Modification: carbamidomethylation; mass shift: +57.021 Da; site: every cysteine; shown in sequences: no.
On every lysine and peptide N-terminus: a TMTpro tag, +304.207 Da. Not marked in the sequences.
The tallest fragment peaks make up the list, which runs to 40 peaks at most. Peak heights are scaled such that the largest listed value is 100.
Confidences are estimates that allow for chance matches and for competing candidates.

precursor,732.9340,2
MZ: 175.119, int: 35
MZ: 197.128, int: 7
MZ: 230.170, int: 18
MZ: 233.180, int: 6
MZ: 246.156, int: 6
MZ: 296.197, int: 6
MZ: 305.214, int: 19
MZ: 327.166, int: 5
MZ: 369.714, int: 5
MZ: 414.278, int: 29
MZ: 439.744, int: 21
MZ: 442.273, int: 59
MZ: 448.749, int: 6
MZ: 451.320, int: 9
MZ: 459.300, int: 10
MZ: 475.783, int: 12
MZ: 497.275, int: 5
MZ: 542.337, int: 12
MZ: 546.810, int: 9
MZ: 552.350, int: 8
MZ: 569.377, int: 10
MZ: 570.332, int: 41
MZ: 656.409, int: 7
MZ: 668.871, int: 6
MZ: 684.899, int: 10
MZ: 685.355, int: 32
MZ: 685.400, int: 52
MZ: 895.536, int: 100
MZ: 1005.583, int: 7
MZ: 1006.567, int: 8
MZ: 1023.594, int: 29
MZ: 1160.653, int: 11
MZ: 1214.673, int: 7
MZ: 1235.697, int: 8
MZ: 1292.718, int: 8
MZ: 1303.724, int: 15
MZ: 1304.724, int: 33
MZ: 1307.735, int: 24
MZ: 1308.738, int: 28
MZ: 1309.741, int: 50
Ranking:
1) HQPAASPVVVR 0.99
Molecular formula: C59[13C]7H110N18[15N]2O17
Calculated monoisotopic mass: 1463.8533 Da
Mass error: +0.1 ppm
Explained intensity: 55%
From protein: Myelin-associated oligodendrocyte basic protein (Mobp, Q63327)
Species: Rattus norvegicus
Residues the ladder does not order: P3-A5
Peak identities:
MZ: 175.119, int: 35, label: y1
MZ: 197.128, int: 7, label: internal PV
MZ: 230.170, int: 18, label: ?
MZ: 233.180, int: 6, label: ?
MZ: 246.156, int: 6, label: ?
MZ: 296.197, int: 6, label: internal PVV
MZ: 305.214, int: 19, label: cleaved tag
MZ: 327.166, int: 5, label: internal PAAS
MZ: 369.714, int: 5, label: ?
MZ: 414.278, int: 29, label: a1
MZ: 439.744, int: 21, label: b6-18(2+)
MZ: 442.273, int: 59, label: b1
MZ: 448.749, int: 6, label: b6(2+)
MZ: 451.320, int: 9, label: ?
MZ: 459.300, int: 10, label: ?
MZ: 475.783, int: 12, label: ?
MZ: 497.275, int: 5, label: b7(2+)
MZ: 542.337, int: 12, label: a2
MZ: 546.810, int: 9, label: b8(2+)
MZ: 552.350, int: 8, label: y5-17
MZ: 569.377, int: 10, label: y5
MZ: 570.332, int: 41, label: b2
MZ: 656.409, int: 7, label: y6
MZ: 668.871, int: 6, label: ?
MZ: 684.899, int: 10, label: ?
MZ: 685.355, int: 32, label: ?
MZ: 685.400, int: 52, label: ?
MZ: 895.536, int: 100, label: y9
MZ: 1005.583, int: 7, label: y10-18
MZ: 1006.567, int: 8, label: y10-17
MZ: 1023.594, int: 29, label: y10
MZ: 1160.653, int: 11, label: ?
MZ: 1214.673, int: 7, label: ?
MZ: 1235.697, int: 8, label: ?
MZ: 1292.718, int: 8, label: ?
MZ: 1303.724, int: 15, label: ?
MZ: 1304.724, int: 33, label: ?
MZ: 1307.735, int: 24, label: ?
MZ: 1308.738, int: 28, label: ?
MZ: 1309.741, int: 50, label: ?

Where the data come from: Derived from Rattus norvegicus. Sample conditions: material: whole brain. Protein cleavage by trypsin. Instrument used: Orbitrap Fusion. Fragmentation used: HCD.